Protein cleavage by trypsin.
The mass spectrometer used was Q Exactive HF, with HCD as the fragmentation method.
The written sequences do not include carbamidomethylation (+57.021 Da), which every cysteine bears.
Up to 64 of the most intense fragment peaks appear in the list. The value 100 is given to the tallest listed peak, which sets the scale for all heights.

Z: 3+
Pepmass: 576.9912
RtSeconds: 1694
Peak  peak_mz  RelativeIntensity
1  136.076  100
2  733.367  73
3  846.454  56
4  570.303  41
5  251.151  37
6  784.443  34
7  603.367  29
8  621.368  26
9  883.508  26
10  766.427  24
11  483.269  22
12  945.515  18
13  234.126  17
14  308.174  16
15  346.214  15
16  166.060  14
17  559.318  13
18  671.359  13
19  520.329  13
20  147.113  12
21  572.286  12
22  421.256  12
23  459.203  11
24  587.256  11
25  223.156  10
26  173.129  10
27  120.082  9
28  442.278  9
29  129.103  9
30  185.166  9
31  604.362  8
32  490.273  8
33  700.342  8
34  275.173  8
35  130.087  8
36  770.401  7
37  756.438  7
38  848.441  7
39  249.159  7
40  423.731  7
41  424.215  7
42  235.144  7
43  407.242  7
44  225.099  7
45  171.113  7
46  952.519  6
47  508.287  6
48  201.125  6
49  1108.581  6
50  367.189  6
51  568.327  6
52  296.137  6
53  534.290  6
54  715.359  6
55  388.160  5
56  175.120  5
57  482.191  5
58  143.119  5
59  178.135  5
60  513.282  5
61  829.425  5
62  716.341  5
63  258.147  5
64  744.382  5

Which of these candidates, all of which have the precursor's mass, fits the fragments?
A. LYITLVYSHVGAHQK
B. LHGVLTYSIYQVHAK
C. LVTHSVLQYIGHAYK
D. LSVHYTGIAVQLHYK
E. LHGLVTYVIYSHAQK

LHGLVTYVIYSHAQK, choice E.

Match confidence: very strong
Matched peaks:
| m/z | ion |
|---|---|
| 129.103 | y1-H2O+ |
| 130.087 | y1-NH3+ |
| 136.076 | Y immonium |
| 143.119 | internal GL-CO |
| 147.113 | y1+ |
| 171.113 | internal GL |
| 173.129 | internal VT-CO |
| 201.125 | internal VT |
| 223.156 | a2+ |
| 225.099 | internal SH |
| 251.151 | b2+ |
| 258.147 | y2-NH3+ |
| 275.173 | y2+ |
| 296.137 | internal SHA |
| 308.174 | b3+ |
| 346.214 | y3+ |
| 367.189 | y6++ |
| 407.242 | internal HGLV |
| 421.256 | b4+ |
| 423.731 | y7++ |
| 459.203 | internal YSHA |
| 483.269 | y4+ |
| 520.329 | b5+ |
| 570.303 | y5+ |
| 603.367 | b6-H2O+ |
| 621.368 | b6+ |
| 715.359 | y6-H2O+ |
| 716.341 | y6-NH3+ |
| 733.367 | y6+ |
| 766.427 | b7-H2O+ |
| 784.443 | b7+ |
| 829.425 | y7-NH3+ |
| 846.454 | y7+ |
| 883.508 | b8+ |
| 945.515 | y8+ |
| 1108.581 | y9+ |